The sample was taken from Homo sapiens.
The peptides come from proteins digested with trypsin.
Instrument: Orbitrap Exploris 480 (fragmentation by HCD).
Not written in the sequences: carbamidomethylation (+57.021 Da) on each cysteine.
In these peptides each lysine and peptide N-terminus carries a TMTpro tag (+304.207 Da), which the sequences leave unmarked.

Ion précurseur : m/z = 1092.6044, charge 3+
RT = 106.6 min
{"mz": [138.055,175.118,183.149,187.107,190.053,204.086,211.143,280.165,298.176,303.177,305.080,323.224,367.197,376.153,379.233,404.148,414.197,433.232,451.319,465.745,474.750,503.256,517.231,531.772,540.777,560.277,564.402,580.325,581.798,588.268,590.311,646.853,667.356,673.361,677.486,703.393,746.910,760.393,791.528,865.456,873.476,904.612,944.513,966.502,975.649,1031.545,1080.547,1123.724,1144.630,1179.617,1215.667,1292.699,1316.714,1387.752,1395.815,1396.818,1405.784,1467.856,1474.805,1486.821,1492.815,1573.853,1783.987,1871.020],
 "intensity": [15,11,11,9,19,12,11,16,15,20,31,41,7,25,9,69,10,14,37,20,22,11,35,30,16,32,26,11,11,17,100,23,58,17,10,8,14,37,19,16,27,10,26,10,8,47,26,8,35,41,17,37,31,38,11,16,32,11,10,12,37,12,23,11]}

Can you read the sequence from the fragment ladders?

Taking the precursor at m/z 1092.6044 with its charge of 3+, we get a neutral mass of 3274.791 Da.

y series, C-terminal end first, starting from the mass of water plus a proton (19.018):
y1 175.118: +156.100 = R
y2 303.177: +128.059 = Q
y4 503.256: +200.079 = a mass that would fit A + E
y5 560.277: +57.021 = G
y6 673.361: +113.084 = L/I
y7 760.393: +87.032 = S
y8 873.476: +113.083 = L/I
y9 944.513: +71.037 = A
y10 1031.545: +87.032 = S
y11 1144.630: +113.085 = L/I
y12 1215.667: +71.037 = A
y13 1316.714: +101.047 = T
y14 1387.752: +71.038 = A
y15 1486.821: +99.069 = V
y16 1573.853: +87.032 = S
y18 1783.987: +210.134 = a mass that would fit L/I + P
y19 1871.020: +87.033 = S
The last y ion falls 1404.78 short of MH+, which corresponds to an open gap

b ladder, read from the N-terminal end, beginning with a proton (1.007):
b 580.325: +579.318 = a mass that would fit F + Q, or M(+15.99) + Q, after taking off the terminal +304.21
b 667.356: +87.031 = S
b 865.456: +198.100 = a mass that would fit P + T
b 966.502: +101.046 = T
b 1080.547: +114.045 = N
b 1179.617: +99.070 = V
b 1292.699: +113.082 = L/I
b 1405.784: +113.085 = L/I
b 1492.815: +87.031 = S

So far the sequence reads (579.318 Da)S(198.100 Da)TNVLLS(210.134 Da)SVATALSALSLG(200.079 Da)QR, with masses in place of the unread parts. L is written for L/I.

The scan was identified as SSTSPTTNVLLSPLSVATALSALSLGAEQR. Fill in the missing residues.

579.318: [TMTpro]-SST, 579.319 by calculation
198.100: PT, 198.100 by calculation
210.134: PL, 210.137 by calculation
200.079: AE, 200.080 by calculation
Its calculated mass is 3274.794 Da, and the precursor gives 3274.791.

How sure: 99%
Fragment annotation:
175.118: y1
183.149: int(PL-CO)
187.107: int(SV)
211.143: int(PL)
280.165: int(LSP-H2O)
298.176: int(LSP)
303.177: y2
414.197: int(PTTN)
503.256: y4
560.277: y5
580.325: b3
667.356: b4
673.361: y6
760.393: y7
865.456: b6
873.476: y8
944.513: y9
966.502: b7
1031.545: y10
1080.547: b8
1144.630: y11
1179.617: b9
1215.667: y12
1292.699: b10
1316.714: y13
1387.752: y14
1405.784: b11
1474.805: b12-H2O
1486.821: y15
1492.815: b12
1573.853: y16
1783.987: y18
1871.020: y19